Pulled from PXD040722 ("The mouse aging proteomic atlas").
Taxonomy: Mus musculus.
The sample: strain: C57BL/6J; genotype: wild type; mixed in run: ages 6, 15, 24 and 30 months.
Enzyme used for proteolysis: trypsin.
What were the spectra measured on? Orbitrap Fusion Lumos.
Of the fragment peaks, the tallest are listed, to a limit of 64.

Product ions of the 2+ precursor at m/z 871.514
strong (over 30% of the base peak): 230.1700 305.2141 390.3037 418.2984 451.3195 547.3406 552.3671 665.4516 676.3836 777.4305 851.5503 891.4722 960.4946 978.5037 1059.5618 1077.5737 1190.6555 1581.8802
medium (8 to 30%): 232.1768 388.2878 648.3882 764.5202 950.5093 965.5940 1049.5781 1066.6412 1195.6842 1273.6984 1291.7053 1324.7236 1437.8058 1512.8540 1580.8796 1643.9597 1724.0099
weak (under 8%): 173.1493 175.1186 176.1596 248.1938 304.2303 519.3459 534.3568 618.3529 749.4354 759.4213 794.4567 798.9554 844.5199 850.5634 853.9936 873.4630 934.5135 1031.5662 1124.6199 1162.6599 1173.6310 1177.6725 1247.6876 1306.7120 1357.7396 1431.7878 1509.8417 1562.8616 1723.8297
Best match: [+304.2071]-LEETNSVLTK[+304.2071] [0.99]
PTMs: a TMTpro tag on the N-terminus and a TMTpro tag on K10
Cleavages seen: 9 of 9
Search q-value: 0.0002
Protein: Rho-associated protein kinase 1 (Rock1, P70335)
Protein's organism: Mus musculus
Assigned peaks: whole tag = 305.21 | a1 = 390.30 | b1 = 418.30 | y1 = 451.32 | a2 = 519.35 | y2-18 = 534.36 | b2 = 547.34 | y2 = 552.37 | a3 = 648.39 | y3 = 665.45 | b3 = 676.38 | a4 = 749.44 | b4-18 = 759.42 | y4 = 764.52 | b4 = 777.43 | y5 = 851.55 | b5-18 = 873.46 | b5 = 891.47 | a6 = 950.51 | b6-18 = 960.49 | y6 = 965.59 | b6 = 978.50 | a7 = 1049.58 | b7-18 = 1059.56 | y7 = 1066.64 | b7 = 1077.57 | a8 = 1162.66 | b8-17 = 1173.63 | y8-18 = 1177.67 | b8 = 1190.66 | y8 = 1195.68 | b9-18 = 1273.70 | b9 = 1291.71 | y9-18 = 1306.71 | y9 = 1324.72